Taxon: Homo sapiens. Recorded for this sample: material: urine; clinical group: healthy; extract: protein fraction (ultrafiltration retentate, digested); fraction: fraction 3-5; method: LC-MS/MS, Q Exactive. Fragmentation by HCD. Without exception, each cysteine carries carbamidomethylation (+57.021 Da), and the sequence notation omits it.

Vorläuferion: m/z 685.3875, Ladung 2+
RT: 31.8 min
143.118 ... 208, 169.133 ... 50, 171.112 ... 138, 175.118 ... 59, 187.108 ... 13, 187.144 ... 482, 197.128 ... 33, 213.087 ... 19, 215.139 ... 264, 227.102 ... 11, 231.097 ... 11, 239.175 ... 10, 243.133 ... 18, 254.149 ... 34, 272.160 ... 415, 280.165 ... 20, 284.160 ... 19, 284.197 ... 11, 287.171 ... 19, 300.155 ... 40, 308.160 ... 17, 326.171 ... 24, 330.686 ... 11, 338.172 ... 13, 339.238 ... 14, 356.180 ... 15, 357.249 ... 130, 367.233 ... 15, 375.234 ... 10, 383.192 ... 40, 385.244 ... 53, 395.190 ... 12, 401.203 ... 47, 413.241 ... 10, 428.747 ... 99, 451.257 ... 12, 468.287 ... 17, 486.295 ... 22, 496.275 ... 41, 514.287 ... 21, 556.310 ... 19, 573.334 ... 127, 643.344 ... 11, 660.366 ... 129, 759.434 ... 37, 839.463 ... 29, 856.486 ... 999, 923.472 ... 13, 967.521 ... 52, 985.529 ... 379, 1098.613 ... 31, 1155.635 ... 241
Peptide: TLGIEPVSPTSLR, confident, 99%
Share of listed intensity explained: 93% | Cleavages seen: 9 of 12 | Source protein: Vasorin (VASN, Q6EMK4) | Residues: 465-477 | Protein's organism: Homo sapiens | Measured neutral mass: 1368.760 Da
Peaks accounted for: 856.49 [y8] | 187.14 [a2] | 272.16 [b3] | 985.53 [y9] | 215.14 [b2] | 1155.64 [y11] | 143.12 [LG-CO internal] | 171.11 [LG internal] | 357.25 [a4] | 660.37 [y6] | 573.33 [y5] | 428.75 [y8++] | 175.12 [y1] | 385.24 [b4] | 967.52 [y9-H2O] | 496.28 [b5-H2O] | 300.16 [GIE internal] | 759.43 [y7] | 254.15 [b3-H2O] | 197.13 [b2-H2O] | 1098.61 [y10] | 839.46 [y8-NH3] | 326.17 [EPV internal] | 486.30 [a5] | 514.29 [b5] | 284.16 [PVS internal] | 556.31 [y5-NH3] | 243.13 [IE internal] | 308.16 [EPV-H2O internal] | 367.23 [b4-H2O] | 187.11 [VS internal] | 330.69 [y6++] | 227.10 [EP internal] | 284.20 [LGI internal] | 643.34 [y6-NH3] | 375.23 [y3] | 413.24 [LGIE internal]